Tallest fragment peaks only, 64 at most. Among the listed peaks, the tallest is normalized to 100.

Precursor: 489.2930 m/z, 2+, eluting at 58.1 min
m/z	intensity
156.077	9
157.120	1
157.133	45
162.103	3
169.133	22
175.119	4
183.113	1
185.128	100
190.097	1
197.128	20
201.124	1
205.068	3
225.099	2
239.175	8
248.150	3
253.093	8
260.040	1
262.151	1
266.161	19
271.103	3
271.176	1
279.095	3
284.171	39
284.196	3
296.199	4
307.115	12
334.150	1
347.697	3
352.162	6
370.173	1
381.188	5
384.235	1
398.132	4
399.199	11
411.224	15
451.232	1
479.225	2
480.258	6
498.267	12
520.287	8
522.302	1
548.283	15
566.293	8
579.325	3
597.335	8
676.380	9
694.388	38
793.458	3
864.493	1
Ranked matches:
1. LAVPVVDHK (prob. 99%)
Modified residues: none
Molecular formula: C45H76N12O12
Theoretical neutral mass: 976.5706 Da
Mass error: +0.9 ppm
Explained intensity: 83%
Bond coverage: 7 of 8
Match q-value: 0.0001
Taxon: Mus musculus
Stretches of unproven order: H8-K9
Ions assigned: 157.13 -> a2; 169.13 -> VP-CO internal; 185.13 -> b2; 197.13 -> VP internal; 225.10 -> DH-CO internal; 253.09 -> DH internal; 266.16 -> y2-H2O; 284.17 -> y2; 284.20 -> b3; 296.20 -> VPV internal; 347.70 -> y6++; 352.16 -> VDH internal; 381.19 -> y3-H2O; 399.20 -> y3; 411.22 -> PVVD internal; 451.23 -> VVDH internal; 480.26 -> y4-H2O; 498.27 -> y4; 548.28 -> PVVDH internal; 579.33 -> y5-H2O; 597.34 -> y5; 676.38 -> y6-H2O; 694.39 -> y6; 793.46 -> y7; 864.49 -> y8

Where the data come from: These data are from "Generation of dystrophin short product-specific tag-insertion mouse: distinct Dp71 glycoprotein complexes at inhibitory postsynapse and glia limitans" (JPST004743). The sample was obtained from Mus musculus. Proteolysis was carried out with trypsin. Acquisition details: instrument Q Exactive, fragmentation HCD.